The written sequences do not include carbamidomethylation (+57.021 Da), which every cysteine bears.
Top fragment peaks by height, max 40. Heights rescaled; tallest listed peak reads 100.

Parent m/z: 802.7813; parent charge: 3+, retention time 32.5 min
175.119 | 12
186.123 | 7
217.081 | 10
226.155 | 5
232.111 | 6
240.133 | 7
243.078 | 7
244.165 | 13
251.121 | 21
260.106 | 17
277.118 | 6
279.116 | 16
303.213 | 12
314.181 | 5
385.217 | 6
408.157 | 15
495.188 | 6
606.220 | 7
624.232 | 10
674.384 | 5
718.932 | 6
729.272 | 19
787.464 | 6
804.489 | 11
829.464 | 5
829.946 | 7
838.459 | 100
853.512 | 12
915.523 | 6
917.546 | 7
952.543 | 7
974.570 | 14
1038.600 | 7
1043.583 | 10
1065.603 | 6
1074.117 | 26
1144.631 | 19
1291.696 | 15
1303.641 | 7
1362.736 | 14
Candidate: VCAQNQVGIGRPAELKEAIKPK, probability 0.90
Molecular formula: C104H180N32O31S; Calculated mass: 2405.3213 Da; Share of listed intensity explained: 24%; Bonds covered: 7 of 21; Source protein: Titin (Ttn, A2ASS6); Position in protein: 20366-20387; Precursor neutral mass: 2405.322 Da
Fragment ions: {"y20²⁺": 1074.117, "b2": 260.106, "y18²⁺": 974.570, "y2": 244.165, "y16²⁺": 853.512, "y19²⁺": 1038.600, "y17²⁺": 917.546, "y13²⁺": 718.932, "a2": 232.111, "y20-NH3²⁺": 1065.603, "y2-H2O": 226.155}

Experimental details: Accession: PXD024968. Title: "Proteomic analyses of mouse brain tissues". The sample material stems from Mus musculus. The peptides come from proteins digested with trypsin. The peptide ions were fragmented by HCD; the mass spectrometer was Q Exactive HF.